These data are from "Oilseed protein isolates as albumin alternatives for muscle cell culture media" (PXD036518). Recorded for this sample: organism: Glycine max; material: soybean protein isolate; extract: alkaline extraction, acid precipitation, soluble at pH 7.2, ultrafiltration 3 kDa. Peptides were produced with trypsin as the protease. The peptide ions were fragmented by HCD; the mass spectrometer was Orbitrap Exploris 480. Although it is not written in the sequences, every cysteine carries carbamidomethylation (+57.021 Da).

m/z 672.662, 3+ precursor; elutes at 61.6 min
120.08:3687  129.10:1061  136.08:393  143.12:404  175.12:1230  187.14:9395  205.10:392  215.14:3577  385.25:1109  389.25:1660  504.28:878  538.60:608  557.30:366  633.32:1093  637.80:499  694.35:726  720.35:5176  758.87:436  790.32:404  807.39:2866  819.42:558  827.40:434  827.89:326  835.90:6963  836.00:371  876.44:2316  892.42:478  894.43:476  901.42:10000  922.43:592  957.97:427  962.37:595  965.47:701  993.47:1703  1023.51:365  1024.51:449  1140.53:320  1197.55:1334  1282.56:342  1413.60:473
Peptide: unknown
Neutral mass: 2014.964 Da